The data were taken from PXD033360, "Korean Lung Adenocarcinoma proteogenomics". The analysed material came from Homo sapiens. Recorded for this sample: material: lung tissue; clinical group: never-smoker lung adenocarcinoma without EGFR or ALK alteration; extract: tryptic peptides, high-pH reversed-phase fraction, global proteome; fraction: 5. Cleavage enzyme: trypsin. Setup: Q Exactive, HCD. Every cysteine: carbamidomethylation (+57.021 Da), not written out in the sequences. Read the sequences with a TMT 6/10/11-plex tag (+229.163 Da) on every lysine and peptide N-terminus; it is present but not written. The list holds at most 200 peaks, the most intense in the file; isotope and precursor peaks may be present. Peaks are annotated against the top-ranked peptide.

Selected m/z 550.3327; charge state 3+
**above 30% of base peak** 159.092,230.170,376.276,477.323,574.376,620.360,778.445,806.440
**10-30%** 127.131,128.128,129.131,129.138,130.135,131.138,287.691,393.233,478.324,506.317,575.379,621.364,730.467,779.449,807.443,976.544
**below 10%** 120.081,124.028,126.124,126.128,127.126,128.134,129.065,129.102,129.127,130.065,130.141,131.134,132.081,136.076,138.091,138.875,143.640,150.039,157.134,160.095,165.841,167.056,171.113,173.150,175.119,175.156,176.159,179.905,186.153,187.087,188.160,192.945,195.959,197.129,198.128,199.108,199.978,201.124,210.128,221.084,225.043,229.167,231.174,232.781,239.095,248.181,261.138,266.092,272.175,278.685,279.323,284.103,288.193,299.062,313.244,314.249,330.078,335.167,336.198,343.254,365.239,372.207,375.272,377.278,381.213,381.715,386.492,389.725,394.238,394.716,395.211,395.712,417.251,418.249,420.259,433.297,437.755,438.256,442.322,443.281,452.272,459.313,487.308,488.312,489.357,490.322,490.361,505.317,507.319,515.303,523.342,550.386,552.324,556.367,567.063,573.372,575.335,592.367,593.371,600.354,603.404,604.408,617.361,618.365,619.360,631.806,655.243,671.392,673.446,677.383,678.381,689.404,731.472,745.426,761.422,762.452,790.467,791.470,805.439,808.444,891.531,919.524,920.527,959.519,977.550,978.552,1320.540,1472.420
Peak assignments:
| m/z | ion |
|---|---|
| 376.276 | y1+ +K |
| 477.323 | y2+ +T |
| 574.376 | y3+ +P |
| 287.691 | y3++ |
| 673.446 | y4+ +V |
| 730.467 | y5+ +G |
| 393.233 | b1+ +Y |
| 506.317 | b2+ +L |
| 620.360 | b3+ +N |
| 806.440 | b4+ +W |
| 919.524 | b5+ +I |
| 976.544 | b6+ +G |
| 459.313 | y2-H2O+ |
| 556.367 | y3-H2O+ |
| 278.685 | y3-H2O++ |
| 959.519 | b6-NH3+ |
| 365.239 | a1+ |
| 592.367 | a3+ |
| 778.445 | a4+ |
| 891.531 | a5+ |
| 171.113 | internal-IG |
| 197.129 | internal-VP |
| 199.108 | internal-PT |
| 136.076 | Y immonium |
| 159.092 | W immonium |
| 230.170 | tag ion |
| 126.124 | tag reporter |
| 126.128 | tag reporter |
| 127.126 | tag reporter |
| 127.131 | tag reporter |
| 128.128 | tag reporter |
| 128.134 | tag reporter |
| 129.127 | tag reporter |
| 129.131 | tag reporter |
| 129.138 | tag reporter |
| 130.135 | tag reporter |
| 130.141 | tag reporter |
| 131.134 | tag reporter |
| 131.138 | tag reporter |
| 160.095 | W immonium isotope |
| 231.174 | tag ion isotope |
| 288.193 | y3++ isotope |
| 377.278 | y1+ isotope |
| 394.238 | b1+ isotope |
| 478.324 | y2+ isotope |
| 507.319 | b2+ isotope |
| 575.379 | y3+ isotope |
| 593.371 | a3+ isotope |
| 621.364 | b3+ isotope |
| 731.472 | y5+ isotope |
| 779.449 | a4+ isotope |
| 807.443 | b4+ isotope |
| 808.444 | b4+ 2nd isotope |
| 920.527 | b5+ isotope |
| 977.550 | b6+ isotope |
| 978.552 | b6+ 2nd isotope |
Rank 1: YLNWIGVPTK (confidence 99%)
PTMs: only the fixed ones; Molecular formula: C74[13C]8H127N15[15N]2O18; Calculated mass: 1647.9754 Da; Mass error: +0.5 ppm; Share of listed intensity explained: 84%; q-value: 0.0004